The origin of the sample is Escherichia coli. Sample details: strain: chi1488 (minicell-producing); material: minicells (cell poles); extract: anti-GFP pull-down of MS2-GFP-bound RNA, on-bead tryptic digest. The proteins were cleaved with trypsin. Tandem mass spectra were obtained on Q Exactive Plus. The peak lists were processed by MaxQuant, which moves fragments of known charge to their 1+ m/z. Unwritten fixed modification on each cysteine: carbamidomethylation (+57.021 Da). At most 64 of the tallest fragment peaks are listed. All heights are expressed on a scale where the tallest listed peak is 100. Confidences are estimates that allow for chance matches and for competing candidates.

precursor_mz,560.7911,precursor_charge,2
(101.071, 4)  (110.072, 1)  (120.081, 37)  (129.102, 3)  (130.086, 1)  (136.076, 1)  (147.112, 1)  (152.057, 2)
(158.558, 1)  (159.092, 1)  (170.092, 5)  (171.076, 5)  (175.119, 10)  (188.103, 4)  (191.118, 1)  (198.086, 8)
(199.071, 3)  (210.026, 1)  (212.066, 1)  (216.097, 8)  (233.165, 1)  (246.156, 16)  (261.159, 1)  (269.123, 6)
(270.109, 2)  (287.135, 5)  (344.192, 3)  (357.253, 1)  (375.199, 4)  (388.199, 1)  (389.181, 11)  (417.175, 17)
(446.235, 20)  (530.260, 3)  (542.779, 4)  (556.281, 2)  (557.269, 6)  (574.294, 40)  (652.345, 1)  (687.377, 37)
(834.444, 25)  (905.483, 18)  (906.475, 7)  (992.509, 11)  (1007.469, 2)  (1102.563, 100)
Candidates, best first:
#1 QSAFLQAEAR - 0.99
Modified residues: none; Formula: C48H77N15O16; Theoretical neutral mass: 1119.5673 Da; Bond coverage: 9 of 9; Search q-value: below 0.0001; Measured neutral mass: 1119.568 Da
Peaks accounted for: a1 (101.071), imm(F) (120.081), y1 (175.119), a2 (188.103), b2-H2O (198.086), b2-NH3 (199.071), b2 (216.097), internal FL-CO (233.165), y2 (246.156), internal FL (261.159), b3-H2O (269.123), b3-NH3 (270.109), b3 (287.135), y6^2 (344.192), y3 (375.199), b4-NH3 (417.175), y4 (446.235), b5-NH3 (530.260), y5-H2O (556.281), y5-NH3 (557.269), y5 (574.294), y6 (687.377), y7 (834.444), y8 (905.483), y9 (992.509)